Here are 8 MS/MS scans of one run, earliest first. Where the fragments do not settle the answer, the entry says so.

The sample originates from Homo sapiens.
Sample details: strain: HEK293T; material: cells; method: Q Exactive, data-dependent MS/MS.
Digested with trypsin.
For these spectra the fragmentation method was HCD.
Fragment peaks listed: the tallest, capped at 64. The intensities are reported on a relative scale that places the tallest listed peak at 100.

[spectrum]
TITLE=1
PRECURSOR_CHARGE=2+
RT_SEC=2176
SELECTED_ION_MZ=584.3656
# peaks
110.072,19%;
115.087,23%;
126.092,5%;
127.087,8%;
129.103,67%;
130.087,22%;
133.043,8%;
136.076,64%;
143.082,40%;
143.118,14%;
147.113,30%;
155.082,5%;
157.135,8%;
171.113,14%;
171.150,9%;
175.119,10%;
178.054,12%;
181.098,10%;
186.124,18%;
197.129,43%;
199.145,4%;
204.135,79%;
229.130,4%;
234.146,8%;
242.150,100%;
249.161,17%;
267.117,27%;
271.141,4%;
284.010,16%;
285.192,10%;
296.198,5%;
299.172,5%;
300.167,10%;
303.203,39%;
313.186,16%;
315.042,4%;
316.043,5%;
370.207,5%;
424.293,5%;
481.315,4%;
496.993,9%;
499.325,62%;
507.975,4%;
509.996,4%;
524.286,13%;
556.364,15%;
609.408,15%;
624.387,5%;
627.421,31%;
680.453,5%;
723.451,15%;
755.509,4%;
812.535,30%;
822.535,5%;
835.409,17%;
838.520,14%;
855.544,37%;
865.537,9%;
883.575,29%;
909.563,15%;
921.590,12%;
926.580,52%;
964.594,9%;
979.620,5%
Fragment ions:
* 147.113 = y1 +K
* 204.135 = y2 +G
* 303.203 = y3 +V
* 499.325 = y5 +PV
* 627.421 = y6 +K
* 855.544 = y8 +GK[Carbamyl]
* 926.580 = y9 +A
* 143.082 = b2 +AA
* 242.150 = b3 +V
* 313.186 = b4 +A
* 370.207 = b5 +G
* 964.594 = b10
* 129.103 = y1-18
* 130.087 = y1-17
* 186.124 = y2-18
* 285.192 = y3-18
* 838.520 = y8-17
* 524.286 = b6-17
* 115.087 = a2
* 143.118 = int. AV-28
* 171.113 = int. AV
* 171.150 = int. VV-28
* 197.129 = int. PV
* 199.145 = int. VV
* 229.130 = int. GK[Carbamyl]
* 296.198 = int. PVV
* 299.172 = int. AVAG
* 300.167 = int. AGK[Carbamyl]
* 424.293 = int. KPVV
Peptide call: AAVAGK[Carbamyl]KPVVGK
Reliability: very high
Source protein: Large ribosomal subunit protein uL4 (RPL4, P36578)
Taxon: Homo sapiens
Neutral mass: 1166.717 Da

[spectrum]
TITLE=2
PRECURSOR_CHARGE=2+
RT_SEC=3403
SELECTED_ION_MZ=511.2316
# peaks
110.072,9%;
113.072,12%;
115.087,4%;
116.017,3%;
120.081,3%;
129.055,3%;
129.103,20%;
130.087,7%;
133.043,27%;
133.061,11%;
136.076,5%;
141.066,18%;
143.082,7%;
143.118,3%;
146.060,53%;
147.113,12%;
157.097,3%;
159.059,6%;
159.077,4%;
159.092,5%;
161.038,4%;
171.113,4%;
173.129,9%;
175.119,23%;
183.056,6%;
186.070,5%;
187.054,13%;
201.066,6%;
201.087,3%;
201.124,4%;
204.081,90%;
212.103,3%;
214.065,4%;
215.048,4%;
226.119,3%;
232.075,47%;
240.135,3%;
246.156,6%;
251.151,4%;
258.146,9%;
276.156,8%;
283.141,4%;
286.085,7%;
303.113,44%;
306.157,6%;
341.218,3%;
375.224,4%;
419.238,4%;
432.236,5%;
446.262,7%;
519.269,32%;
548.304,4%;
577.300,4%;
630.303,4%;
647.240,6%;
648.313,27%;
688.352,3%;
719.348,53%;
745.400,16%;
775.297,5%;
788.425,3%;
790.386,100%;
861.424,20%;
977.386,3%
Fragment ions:
* 175.119 = y1 +R
* 246.156 = y2 +A
* 432.236 = y3 +W
* 519.269 = y4 +S
* 648.313 = y5 +E
* 719.348 = y6 +A
* 790.386 = y7 +A
* 861.424 = y8 +A
* 232.075 = b2 +C[Carbamidomethyl]A
* 303.113 = b3 +A
* 630.303 = y5-18
* 214.065 = b2-18
* 133.043 = a1
* 204.081 = a2
* 115.087 = int. AA-28
* 143.082 = int. AA
* 201.087 = int. AE
* 159.092 = Imm-W
Peptide call: C[Carbamidomethyl]AAAESWAR
Reliability: very high
Source protein: HEAT repeat-containing protein 5A (HEATR5A, Q86XA9)
Taxon: Homo sapiens
Neutral mass: 1020.449 Da

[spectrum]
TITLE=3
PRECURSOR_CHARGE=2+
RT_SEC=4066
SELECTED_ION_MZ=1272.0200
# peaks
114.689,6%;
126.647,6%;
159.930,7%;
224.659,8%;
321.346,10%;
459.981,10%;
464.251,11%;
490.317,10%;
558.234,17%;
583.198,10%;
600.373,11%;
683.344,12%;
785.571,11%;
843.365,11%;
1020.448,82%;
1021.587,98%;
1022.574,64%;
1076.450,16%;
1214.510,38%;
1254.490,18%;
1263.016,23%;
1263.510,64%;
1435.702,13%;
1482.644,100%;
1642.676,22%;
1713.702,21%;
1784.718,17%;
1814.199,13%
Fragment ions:
* 683.344 = y6
* 843.365 = y7 +C[Carbamidomethyl]
* 1214.510 = y10 +SFH
* 1482.644 = y13 +PNG
* 1642.676 = y14 +C[Carbamidomethyl]
* 1713.702 = y15 +A
* 1784.718 = y16 +A
* 1020.448 = y19^2+ +PGT
* 1076.450 = y20-17^2+
* 583.198 = b6-18
* 1254.490 = b13-18
* 1263.016 = precursor-18^2+
* 1263.510 = precursor-17^2+
* 558.234 = int. PGTAAC[Carbamidomethyl]
Peptide call: DGSDEPGTAAC[Carbamidomethyl]PNGSFHC[Carbamidomethyl]TNTGYK
Reliability: high
Source protein: Glucosidase 2 subunit beta (PRKCSH, P14314)
Taxon: Homo sapiens
Neutral mass: 2542.025 Da

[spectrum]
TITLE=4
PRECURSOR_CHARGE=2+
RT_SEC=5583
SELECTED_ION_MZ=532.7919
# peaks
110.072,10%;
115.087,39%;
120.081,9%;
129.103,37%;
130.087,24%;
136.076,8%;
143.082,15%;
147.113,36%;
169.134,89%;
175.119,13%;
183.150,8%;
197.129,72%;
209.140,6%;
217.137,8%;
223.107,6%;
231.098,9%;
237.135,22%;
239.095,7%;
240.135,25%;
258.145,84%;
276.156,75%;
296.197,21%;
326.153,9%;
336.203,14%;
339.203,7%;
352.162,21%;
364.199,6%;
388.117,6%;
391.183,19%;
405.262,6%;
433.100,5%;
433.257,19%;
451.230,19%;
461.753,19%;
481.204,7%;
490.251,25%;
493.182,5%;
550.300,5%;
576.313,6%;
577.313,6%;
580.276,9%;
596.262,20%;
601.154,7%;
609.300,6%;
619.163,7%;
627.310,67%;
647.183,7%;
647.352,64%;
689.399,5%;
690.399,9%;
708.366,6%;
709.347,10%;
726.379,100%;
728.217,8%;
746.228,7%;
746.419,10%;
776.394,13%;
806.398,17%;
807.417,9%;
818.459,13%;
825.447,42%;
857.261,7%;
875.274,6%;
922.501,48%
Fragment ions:
* 147.113 = y1 +K
* 276.156 = y2 +E
* 391.183 = y3 +D
* 490.251 = y4 +V
* 627.310 = y5 +H
* 726.379 = y6 +V
* 825.447 = y7 +V
* 922.501 = y8 +P
* 461.753 = y8^2+
* 143.082 = b1 +[Carbamyl]-V
* 240.135 = b2 +P
* 339.203 = b3 +V
* 129.103 = y1-18
* 130.087 = y1-17
* 258.145 = y2-18
* 609.300 = y5-18
* 708.366 = y6-18
* 709.347 = y6-17
* 115.087 = a1
* 169.134 = int. PV-28
* 197.129 = int. PV
* 209.140 = int. VH-28
* 237.135 = int. VH
* 296.197 = int. PVV
* 336.203 = int. VVH
* 352.162 = int. HVD
* 433.257 = int. PVVH
* 451.230 = int. VHVD
* 481.204 = int. HVDE
* 647.352 = int. PVVHVD
* 110.072 = Imm-H
Peptide call: [Carbamyl]-VPVVHVDEK
Reliability: very high
Source protein: Nuclear pore membrane glycoprotein 210 (NUP210, Q8TEM1)
Taxon: Homo sapiens
Neutral mass: 1063.569 Da

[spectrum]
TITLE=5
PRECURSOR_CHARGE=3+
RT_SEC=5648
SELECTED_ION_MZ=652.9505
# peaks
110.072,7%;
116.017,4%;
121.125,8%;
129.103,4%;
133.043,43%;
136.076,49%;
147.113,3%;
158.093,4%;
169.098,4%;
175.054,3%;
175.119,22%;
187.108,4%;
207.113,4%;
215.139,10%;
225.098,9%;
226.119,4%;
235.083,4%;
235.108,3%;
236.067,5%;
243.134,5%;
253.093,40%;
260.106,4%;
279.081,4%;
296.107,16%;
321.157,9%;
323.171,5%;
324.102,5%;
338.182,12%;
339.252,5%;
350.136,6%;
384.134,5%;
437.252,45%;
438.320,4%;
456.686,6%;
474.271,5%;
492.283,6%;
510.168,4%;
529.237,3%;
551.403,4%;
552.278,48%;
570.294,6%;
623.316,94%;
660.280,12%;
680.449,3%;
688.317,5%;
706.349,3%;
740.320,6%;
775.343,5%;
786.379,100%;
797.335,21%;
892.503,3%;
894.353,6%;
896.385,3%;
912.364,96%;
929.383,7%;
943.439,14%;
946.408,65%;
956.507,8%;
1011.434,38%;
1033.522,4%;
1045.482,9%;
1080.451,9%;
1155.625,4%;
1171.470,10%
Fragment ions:
* 175.119 = y1 +R
* 338.182 = y2 +Y
* 437.252 = y3 +V
* 552.278 = y4 +D
* 623.316 = y5 +A
* 786.379 = y6 +Y
* 946.408 = y7 +C[Carbamidomethyl]
* 1045.482 = y8 +V
* 253.093 = b2 +DH
* 384.134 = b3 +M
* 740.320 = b6 +REA
* 797.335 = b7 +G
* 912.364 = b8 +D
* 456.686 = b8^2+
* 1011.434 = b9 +V
* 1171.470 = b10 +C[Carbamidomethyl]
* 158.093 = y1-17
* 321.157 = y2-17
* 929.383 = y7-17
* 235.083 = b2-18
* 894.353 = b8-18
* 225.098 = a2
* 207.113 = int. YA-28
* 235.108 = int. YA
* 260.106 = int. VC[Carbamidomethyl]
* 296.107 = int. C[Carbamidomethyl]Y-28
* 324.102 = int. C[Carbamidomethyl]Y
* 350.136 = int. YAD
* 510.168 = int. C[Carbamidomethyl]YAD
* 110.072 = Imm-H
* 133.043 = Imm-C(cam)
* 136.076 = Imm-Y
Peptide call: DHMREAGDVC[Carbamidomethyl]YADVYR
Reliability: very high
Source protein: Serine/arginine-rich splicing factor 1 (SRSF1, Q07955)
Taxon: Homo sapiens
Neutral mass: 1955.830 Da

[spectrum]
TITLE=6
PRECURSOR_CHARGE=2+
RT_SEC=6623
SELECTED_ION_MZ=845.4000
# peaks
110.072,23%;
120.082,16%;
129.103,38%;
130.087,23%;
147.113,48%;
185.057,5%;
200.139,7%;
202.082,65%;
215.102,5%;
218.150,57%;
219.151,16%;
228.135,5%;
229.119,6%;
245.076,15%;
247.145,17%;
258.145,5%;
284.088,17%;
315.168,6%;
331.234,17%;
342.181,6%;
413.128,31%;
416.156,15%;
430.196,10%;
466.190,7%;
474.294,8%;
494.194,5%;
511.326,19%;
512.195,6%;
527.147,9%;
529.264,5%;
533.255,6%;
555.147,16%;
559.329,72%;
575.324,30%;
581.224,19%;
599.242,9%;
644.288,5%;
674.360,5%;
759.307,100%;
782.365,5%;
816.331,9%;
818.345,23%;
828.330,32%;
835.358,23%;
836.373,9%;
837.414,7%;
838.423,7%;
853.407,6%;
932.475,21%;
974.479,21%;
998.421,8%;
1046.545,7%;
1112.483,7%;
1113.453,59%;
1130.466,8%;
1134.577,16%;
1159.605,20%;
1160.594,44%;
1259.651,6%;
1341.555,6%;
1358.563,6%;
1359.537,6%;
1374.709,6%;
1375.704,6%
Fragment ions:
* 147.113 = y1 +K
* 218.150 = y2 +A
* 331.234 = y3 +I
* 559.329 = y5 +PM
* 674.360 = y6 +D
* 837.414 = y7 +Y
* 974.479 = y8 +H
* 1160.594 = y10 +SV
* 1259.651 = y11 +V
* 1130.466 = b10
* 1358.563 = b12 +PM
* 129.103 = y1-18
* 130.087 = y1-17
* 200.139 = y2-18
* 284.088 = b3-17
* 413.128 = b4-17
* 512.195 = b5-17
* 599.242 = b6-17
* 835.358 = b8-17
* 998.421 = b9-17
* 1112.483 = b10-18
* 1113.453 = b10-17
* 1341.555 = b12-17
* 836.373 = precursor-17^2+
* 229.119 = int. EV
* 245.076 = int. DE
* 416.156 = int. HYD
* 110.072 = Imm-H
* 838.423 = y7 isotope
Peptide call: QGDEVSVHYDPMIAK with an M+1 precursor
Reliability: high
Source protein: Methylcrotonoyl-CoA carboxylase subunit alpha, mitochondrial (MCCC1, Q96RQ3)
Taxon: Homo sapiens
Neutral mass: 1688.785 Da (M+1 peak)

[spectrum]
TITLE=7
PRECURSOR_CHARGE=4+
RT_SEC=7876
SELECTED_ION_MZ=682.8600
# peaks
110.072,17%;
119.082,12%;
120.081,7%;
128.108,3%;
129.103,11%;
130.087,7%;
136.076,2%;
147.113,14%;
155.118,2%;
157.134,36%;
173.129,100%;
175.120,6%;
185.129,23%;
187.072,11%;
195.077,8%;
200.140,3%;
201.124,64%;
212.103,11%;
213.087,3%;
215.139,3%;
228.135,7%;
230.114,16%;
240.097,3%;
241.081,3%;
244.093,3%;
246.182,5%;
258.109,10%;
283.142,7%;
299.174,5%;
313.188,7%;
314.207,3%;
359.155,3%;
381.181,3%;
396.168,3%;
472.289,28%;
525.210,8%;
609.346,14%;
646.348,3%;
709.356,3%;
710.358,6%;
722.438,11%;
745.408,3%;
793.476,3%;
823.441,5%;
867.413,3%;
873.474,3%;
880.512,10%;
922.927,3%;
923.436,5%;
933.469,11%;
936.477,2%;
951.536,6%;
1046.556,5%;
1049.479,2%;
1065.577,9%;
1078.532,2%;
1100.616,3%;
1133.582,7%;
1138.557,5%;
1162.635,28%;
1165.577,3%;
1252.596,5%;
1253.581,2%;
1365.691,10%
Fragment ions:
* 175.120 = y1 +R
* 472.289 = y4 +PSL
* 609.346 = y5 +H
* 722.438 = y6 +L
* 793.476 = y7 +A
* 880.512 = y8 +S
* 951.536 = y9 +A
* 1065.577 = y10 +N
* 1162.635 = y11 +P
* 201.124 = b2 +TV
* 314.207 = b3 +L
* 228.135 = y4-17^2+
* 173.129 = a2
* 157.134 = int. AL-28
* 185.129 = int. AL
* 212.103 = int. PN
* 230.114 = int. QT
* 283.142 = int. PNA
* 110.072 = Imm-H
Peptide call: TVLSSSLNNHPQTSVPNASALHPSLR with an M+1 precursor
Reliability: moderate
Close rivals: TVLSSSLNN[Deamidated]HPQTSVPNASALHPSLR [very low]; TVLSSSLN[Deamidated]NHPQTSVPNASALHPSLR [very low]
Source protein: CREB-regulated transcription coactivator 3 (CRTC3, Q6UUV7)
Taxon: Homo sapiens
Neutral mass: 2727.411 Da (M+1 peak)

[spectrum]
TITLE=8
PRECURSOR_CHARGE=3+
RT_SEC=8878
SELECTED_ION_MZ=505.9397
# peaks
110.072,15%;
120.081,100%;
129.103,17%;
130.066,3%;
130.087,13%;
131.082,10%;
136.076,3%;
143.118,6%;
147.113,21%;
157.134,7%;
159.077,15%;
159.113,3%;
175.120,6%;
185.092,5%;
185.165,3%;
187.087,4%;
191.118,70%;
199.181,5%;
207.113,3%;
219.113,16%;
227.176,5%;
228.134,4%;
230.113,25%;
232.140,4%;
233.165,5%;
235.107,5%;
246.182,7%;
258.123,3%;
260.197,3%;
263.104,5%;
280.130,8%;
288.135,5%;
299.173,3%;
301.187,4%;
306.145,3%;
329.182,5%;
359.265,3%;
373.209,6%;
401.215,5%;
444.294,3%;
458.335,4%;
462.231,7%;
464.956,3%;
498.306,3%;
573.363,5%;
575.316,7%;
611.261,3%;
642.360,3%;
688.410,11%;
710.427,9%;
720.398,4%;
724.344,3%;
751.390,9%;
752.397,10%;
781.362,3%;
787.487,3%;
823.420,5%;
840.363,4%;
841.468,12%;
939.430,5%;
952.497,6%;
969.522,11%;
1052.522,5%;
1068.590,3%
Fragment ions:
* 147.113 = y1 +K
* 246.182 = y2 +V
* 359.265 = y3 +L
* 458.335 = y4 +V
* 573.363 = y5 +D
* 710.427 = y6 +H
* 841.468 = y7 +M
* 969.522 = y8 +Q
* 1068.590 = y9 +V
* 219.113 = b2 +AF
* 306.145 = b3 +S
* 129.103 = y1-18
* 130.087 = y1-17
* 952.497 = y8-17
* 288.135 = b3-18
* 191.118 = a2
* 131.082 = int. SA-28
* 159.077 = int. SA
* 207.113 = int. FS-28
* 228.134 = int. VQ
* 230.113 = int. SAA
* 235.107 = int. FS
* 299.173 = int. AVQ
* 329.182 = int. SAAV
* 110.072 = Imm-H
* 120.081 = Imm-F
Peptide call: AFSAAVQMHDVLVK
Reliability: very high
Source protein: Transformation/transcription domain-associated protein (TRRAP, Q9Y4A5)
Taxon: Homo sapiens
Neutral mass: 1514.797 Da